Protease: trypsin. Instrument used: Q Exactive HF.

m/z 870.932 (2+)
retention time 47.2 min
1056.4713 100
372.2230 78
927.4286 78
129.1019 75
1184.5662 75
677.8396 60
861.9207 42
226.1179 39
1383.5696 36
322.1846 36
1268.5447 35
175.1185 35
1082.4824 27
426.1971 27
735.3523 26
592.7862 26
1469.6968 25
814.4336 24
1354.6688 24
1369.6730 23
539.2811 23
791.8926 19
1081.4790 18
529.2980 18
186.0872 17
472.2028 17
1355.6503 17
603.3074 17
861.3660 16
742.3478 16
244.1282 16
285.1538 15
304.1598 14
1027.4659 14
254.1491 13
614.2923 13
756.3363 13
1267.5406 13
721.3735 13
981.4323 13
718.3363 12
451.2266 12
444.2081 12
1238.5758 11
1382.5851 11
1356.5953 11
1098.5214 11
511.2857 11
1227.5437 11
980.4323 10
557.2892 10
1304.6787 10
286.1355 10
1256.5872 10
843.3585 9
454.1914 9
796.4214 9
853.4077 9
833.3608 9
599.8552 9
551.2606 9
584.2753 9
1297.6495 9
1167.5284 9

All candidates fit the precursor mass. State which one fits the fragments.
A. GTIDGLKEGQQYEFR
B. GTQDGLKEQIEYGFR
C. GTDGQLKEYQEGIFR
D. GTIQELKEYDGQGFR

A, GTIDGLKEGQQYEFR.

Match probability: 0.99
What each peak is: y8+ 1056.47; y7+ 927.43; y9+ 1184.57; y11++ 677.84; precursor-H2O++ 861.92; y2+ 322.18; y1+ 175.12; b5-H2O+ 426.20; y12++ 735.35; y9++ 592.79; y12+ 1469.70; b8+ 814.43; y11+ 1354.67; b6-H2O+ 539.28; y13++ 791.89; a6+ 529.30; internal GQ 186.09; y5+ 742.35; b3-H2O+ 254.15; y4+ 614.29; y3+ 451.23; b5+ 444.21; b6+ 557.29; b8-H2O+ 796.42; y9-NH3++ 584.28; y10+ 1297.65; y9-NH3+ 1167.53
Likely co-fragmented peptide: LGEHNYELAASALPQK [z=2] - y3+ 372.22; b7+ 843.36; b10+ 1098.52; b12+ 1256.59; y12+ 1304.68; b13+ 1369.67